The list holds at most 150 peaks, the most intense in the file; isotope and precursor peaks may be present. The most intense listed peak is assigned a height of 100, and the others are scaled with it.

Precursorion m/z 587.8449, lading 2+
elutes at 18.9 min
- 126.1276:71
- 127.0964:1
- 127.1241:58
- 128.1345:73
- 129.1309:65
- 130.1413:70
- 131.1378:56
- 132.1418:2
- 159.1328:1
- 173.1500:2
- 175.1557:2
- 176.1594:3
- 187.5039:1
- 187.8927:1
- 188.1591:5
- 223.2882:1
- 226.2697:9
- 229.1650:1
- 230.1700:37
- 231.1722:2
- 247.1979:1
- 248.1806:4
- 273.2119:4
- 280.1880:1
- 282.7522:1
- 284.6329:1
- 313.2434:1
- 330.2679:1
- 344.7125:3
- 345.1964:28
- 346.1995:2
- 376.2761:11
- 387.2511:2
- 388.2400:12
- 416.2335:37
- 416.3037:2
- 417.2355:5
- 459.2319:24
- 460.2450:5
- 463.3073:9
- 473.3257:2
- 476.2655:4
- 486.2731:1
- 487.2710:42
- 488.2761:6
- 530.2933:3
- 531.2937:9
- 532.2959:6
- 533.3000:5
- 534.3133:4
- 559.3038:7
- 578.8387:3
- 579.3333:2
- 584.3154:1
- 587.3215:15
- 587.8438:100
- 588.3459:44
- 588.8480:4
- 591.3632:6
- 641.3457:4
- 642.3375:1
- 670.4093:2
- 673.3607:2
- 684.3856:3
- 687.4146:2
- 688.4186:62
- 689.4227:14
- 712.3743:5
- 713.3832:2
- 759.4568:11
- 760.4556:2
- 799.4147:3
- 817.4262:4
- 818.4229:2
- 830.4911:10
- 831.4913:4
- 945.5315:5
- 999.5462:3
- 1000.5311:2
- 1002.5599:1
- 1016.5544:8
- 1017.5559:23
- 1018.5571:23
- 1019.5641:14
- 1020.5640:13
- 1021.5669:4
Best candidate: (tmt)-DAAPGASK(tmt)
Reliability: almost certain, 99%
Mods: a TMT 6/10/11-plex tag on the N-terminus and a TMT 6/10/11-plex tag on K8
Calculated monoisotopic mass: 1173.6759 Da
Error: -0.6 ppm
Bond coverage: 7 of 7
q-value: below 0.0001
Protein match: Cyclic GMP-AMP synthase (CGAS, Q8N884)
Protein positions: 157-164
Precursor neutral mass: 1173.675 Da
Stretches of unproven order: none
Fragment assignments:
prec++	587.8438
reporter	128.1345
reporter	126.1276
reporter	130.1413
reporter	129.1309
y5+	688.4186
reporter	127.1241
reporter	131.1378
prec++ M+1	588.3459
b3+	487.2710
b2+	416.2335
tag ion	230.1700
b1+	345.1964
y5+ M+1	689.4227
a2+	388.2400
y1+	376.2761
y6+	759.4568
y7+	830.4911
y2+	463.3073
b3+ M+1	488.2761
y4+	591.3632
b2+ M+1	417.2355
prec++ M+2	588.8480
y7+ M+1	831.4913
b5+	641.3457
prec-H2O++	578.8387
y5++	344.7125
b7+	799.4147
b1+ M+1	346.1995
y6+ M+1	760.4556
y5-H2O+	670.4093
reporter M+1	132.1418
prec-NH3++	579.3333
tag ion M+1	231.1722

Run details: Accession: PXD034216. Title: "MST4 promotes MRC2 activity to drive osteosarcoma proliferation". The sample is from Homo sapiens. Cell pellets lysed in SDT buffer, FASP trypsin digestion, TMT 6-plex labelling, high-pH reverse-phase fractionation, nanoLC C18 separation, Orbitrap data-dependent top10 HCD acquisition in positive mode. Conditions of this sample: strain: SaOS-2; material: osteosarcoma cells; tmt mix: MST4 overexpression and empty vector control, three replicates each. Proteolytic enzyme: trypsin. Fragmentation was carried out by HCD, with Orbitrap Fusion as the instrument.